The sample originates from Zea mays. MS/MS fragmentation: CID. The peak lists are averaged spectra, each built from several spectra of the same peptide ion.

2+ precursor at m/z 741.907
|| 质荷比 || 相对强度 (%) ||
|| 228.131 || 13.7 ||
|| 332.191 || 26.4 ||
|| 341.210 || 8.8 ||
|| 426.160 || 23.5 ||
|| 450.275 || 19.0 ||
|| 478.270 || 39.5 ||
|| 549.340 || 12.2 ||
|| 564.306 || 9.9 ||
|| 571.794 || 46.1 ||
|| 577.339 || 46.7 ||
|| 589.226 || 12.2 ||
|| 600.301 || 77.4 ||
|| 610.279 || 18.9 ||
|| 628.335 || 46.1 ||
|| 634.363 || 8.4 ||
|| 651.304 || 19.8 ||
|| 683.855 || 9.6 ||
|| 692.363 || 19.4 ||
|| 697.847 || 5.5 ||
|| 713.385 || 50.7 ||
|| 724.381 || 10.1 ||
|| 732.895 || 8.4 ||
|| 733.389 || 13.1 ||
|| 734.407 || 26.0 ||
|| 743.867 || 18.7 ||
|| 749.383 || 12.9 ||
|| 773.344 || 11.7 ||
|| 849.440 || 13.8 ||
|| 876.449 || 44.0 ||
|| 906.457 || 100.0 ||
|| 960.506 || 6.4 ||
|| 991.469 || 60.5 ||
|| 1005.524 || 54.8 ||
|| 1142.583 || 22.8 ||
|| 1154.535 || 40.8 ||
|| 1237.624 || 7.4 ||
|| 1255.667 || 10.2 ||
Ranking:
1. VQLHVGDAVEFLR	99%
Chemical formula: C67H107N19O19; Theoretical neutral mass: 1481.7991 Da; Matched intensity: 55%
Fragment annotation: 228.131: b2, 341.210: b3, 450.275: a4, 478.270: b4, 549.340: a5, 564.306: y4, 571.794: y10 2+, 577.339: b5, 628.335: y11 2+, 634.363: b6, 683.855: y12-NH3 2+, 692.363: y12 2+, 732.895: parent-H2O 2+, 733.389: parent-NH3 2+, 734.407: y6, 749.383: b7, 849.440: y7, 906.457: y8, 1005.524: y9, 1142.583: y10, 1255.667: y11